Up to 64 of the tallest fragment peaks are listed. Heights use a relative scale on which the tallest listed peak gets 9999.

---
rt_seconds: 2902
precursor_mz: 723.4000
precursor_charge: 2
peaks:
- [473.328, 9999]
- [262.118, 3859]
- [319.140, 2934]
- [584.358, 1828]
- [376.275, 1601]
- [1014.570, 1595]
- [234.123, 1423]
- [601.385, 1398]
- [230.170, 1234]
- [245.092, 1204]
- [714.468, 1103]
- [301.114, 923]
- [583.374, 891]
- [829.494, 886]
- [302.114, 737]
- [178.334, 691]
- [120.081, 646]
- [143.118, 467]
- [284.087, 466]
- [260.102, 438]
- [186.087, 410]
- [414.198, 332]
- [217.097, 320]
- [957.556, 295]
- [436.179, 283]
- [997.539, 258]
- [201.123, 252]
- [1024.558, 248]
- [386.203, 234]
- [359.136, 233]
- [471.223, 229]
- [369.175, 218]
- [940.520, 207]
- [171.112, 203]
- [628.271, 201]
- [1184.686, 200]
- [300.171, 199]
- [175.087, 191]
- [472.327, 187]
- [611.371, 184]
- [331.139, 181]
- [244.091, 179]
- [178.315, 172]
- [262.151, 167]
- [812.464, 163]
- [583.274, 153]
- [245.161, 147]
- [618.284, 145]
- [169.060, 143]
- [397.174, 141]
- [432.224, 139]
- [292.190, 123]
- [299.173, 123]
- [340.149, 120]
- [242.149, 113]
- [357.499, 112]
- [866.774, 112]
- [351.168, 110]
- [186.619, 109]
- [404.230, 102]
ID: NFGIGQDIQPK(tmt)
Estimated confidence: 99%
Alternative assignments: none in contention
Chemical formula: C62[13C]4H105N16[15N]O19
Calculated monoisotopic mass: 1444.7877 Da
Mass error: -1.6 ppm
Matched intensity: 84%
Source protein: Large ribosomal subunit protein eL8 (RPL7A, P62424)
Neutral mass: 1444.785 Da
Residues whose order the peaks leave open: N1-F2
Explained peaks: imm F at 120.081 | int. GI-CO at 143.118 | int. GI at 171.112 | int. GQ at 186.087 | cleaved tag at 230.170 | a2 at 234.123 | int. IQ at 242.149 | int. QD at 244.091 | b2-NH3 at 245.092 | b2 at 262.118 | int. IGQ at 299.173 | int. GQD at 301.114 | b3-NH3 at 302.114 | b3 at 319.140 | y1 at 376.275 | a4 at 404.230 | int. IGQD at 414.198 | b4 at 432.224 | y2 at 473.328 | y3-H2O at 583.374 | y3-NH3 at 584.358 | y3 at 601.385 | y4 at 714.468 | y5-NH3 at 812.464 | y5 at 829.494 | y6-NH3 at 940.520 | y6 at 957.556 | y7 at 1014.570 | y9 at 1184.686

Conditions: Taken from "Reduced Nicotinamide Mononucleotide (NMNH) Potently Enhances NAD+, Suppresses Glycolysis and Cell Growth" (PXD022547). The analysed material came from Homo sapiens. The digestion used trypsin. For these measurements the instrument was Orbitrap Fusion Lumos and fragmentation was done by HCD.